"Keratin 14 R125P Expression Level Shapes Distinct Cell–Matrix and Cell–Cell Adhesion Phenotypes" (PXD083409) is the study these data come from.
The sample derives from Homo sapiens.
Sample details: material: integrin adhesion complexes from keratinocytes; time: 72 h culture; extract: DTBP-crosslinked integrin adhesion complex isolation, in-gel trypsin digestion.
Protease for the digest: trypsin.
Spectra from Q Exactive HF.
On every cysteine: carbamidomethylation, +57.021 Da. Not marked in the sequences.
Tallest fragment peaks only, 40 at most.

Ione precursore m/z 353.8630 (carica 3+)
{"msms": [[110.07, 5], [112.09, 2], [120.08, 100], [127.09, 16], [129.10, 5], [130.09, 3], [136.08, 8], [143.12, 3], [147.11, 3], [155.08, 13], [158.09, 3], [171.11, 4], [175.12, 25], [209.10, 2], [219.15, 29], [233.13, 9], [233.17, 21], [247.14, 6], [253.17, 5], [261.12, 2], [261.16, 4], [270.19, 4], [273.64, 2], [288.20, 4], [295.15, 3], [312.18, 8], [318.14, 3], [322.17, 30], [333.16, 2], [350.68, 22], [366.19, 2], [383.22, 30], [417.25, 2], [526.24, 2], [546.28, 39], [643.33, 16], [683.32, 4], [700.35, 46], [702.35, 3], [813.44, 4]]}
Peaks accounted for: 175.12 = y1, 312.18 = y2, 383.22 = y3, 546.28 = y4, 273.64 = y4²⁺, 643.33 = y5, 322.17 = y5²⁺, 700.35 = y6, 350.68 = y6²⁺, 813.44 = y7, 247.14 = b2, 417.25 = b4, 158.09 = y1-NH3, 295.15 = y2-NH3, 366.19 = y3-NH3, 683.32 = y6-NH3, 219.15 = a2, 127.09 = internal GP-CO, 143.12 = internal LG-CO, 155.08 = internal GP, 171.11 = internal LG, 209.10 = internal AH, 233.13 = internal PY-CO, 233.17 = internal FL-CO, 261.12 = internal PY, 261.16 = internal FL, 318.14 = internal GPY, 110.07 = imm. H, 112.09 = imm. R-NH3, 120.08 = imm. F, 136.08 = imm. Y
Ranked matches:
#1 VFLGPYAHR [99%]
Elemental formula: C51H74N14O11 | Calculated mass: 1058.5661 Da | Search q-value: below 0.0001 | Organism: Homo sapiens | Measured neutral mass: 1058.567 Da | Order not fixed by the main ion series: V1-F2